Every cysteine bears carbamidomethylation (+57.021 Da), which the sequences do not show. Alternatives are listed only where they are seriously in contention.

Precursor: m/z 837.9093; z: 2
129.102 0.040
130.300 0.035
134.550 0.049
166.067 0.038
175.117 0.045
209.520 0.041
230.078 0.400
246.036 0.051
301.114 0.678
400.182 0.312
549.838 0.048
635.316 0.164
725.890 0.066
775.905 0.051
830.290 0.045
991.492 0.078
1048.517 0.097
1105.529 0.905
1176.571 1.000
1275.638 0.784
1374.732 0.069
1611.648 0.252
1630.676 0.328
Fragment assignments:
  1176.571 y12
  1105.529 y11
  1275.638 y13
  301.114 b3
  230.078 b2
  400.182 b4
  635.316 y5
  1048.517 y10
  991.492 y9
  175.117 y1
ID: NDAVVAGGGAIDMEISR, 99%
Mods: none | Chemical formula: C68H115N21O26S | Matched intensity: 80% | From protein: T-complex protein 1 subunit eta (LOC113507248, A0A7E5WZQ1) | Taxon: Trichoplusia ni | Precursor neutral mass: 1673.804 Da

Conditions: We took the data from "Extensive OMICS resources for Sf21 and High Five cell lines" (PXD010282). Organisms in this study: Spodoptera frugiperda and Trichoplusia ni. Experimental condition: strain: High Five; material: cells; extract: tryptic peptides, high pH reversed-phase prefractionated; method: MaxQuant Andromeda peak list, HCD FTMS. Digested with trypsin. The peak lists were processed by MaxQuant, which moves fragments of known charge to their 1+ m/z.